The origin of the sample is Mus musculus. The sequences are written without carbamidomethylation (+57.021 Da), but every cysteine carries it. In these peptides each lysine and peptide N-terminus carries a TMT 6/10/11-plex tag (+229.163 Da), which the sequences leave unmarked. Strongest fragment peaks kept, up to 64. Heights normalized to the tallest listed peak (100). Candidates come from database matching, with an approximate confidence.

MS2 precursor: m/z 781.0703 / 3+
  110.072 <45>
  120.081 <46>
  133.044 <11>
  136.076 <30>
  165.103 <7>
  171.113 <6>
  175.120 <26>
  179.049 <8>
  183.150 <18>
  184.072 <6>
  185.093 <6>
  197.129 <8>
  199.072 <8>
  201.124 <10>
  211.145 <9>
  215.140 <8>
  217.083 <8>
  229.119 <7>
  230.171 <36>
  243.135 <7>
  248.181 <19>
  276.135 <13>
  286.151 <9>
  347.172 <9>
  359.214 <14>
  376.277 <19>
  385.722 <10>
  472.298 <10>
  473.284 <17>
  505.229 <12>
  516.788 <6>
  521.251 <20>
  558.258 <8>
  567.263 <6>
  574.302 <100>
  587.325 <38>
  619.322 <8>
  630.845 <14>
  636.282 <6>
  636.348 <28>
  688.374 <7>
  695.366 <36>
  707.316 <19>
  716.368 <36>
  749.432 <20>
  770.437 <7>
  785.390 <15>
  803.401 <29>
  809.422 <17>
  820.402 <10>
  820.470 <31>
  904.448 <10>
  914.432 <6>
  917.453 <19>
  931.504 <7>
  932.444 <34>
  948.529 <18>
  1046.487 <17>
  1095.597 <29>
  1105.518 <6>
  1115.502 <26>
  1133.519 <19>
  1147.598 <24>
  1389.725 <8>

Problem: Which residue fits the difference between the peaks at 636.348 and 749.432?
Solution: Gap of 113.084 observed, consistent with residue mass 113.084 for leucine or isoleucine (L/I).

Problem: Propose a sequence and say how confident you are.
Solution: ELN(deam)ESENSIFQAIYGLQR
Confidence in the match: confident
Lower-ranked matches: none close

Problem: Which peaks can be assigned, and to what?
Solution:
- 120.081: F immonium
- 587.325: b3
- 230.171: tag ion
- 716.368: b4
- 932.444: b6
- 820.470: y7
- 136.076: Y immonium
- 803.401: b5
- 1095.597: y9
- 636.348: y5
- 175.120: y1
- 1115.502: b8-H2O
- 749.432: y6
- 1133.519: b8
- 948.529: y8
- 1046.487: b7
- 473.284: y4
- 785.390: b5-H2O
- 359.214: b1
- 276.135: internal FQ
- 904.448: a6
- 201.124: internal SI
- 472.298: b2
- 286.151: y2-NH3
- 347.172: internal FQA
- 217.083: internal ES
- 199.072: internal ES-H2O
- 619.322: y5-NH3
- 688.374: a4
- 931.504: y8-NH3
- 229.119: internal LN(deam)
- 171.113: internal GL
- 1105.518: a8
- 914.432: b6-H2O

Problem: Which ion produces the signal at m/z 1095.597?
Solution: m/z 1095.597 is y9: the last 9 residues (FQAIYGLQR), charge 1+.

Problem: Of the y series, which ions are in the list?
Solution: y1, y4, y5, y6, y7, y8 and y9.

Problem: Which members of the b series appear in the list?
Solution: b1, b2, b3, b4, b5, b6, b7 and b8.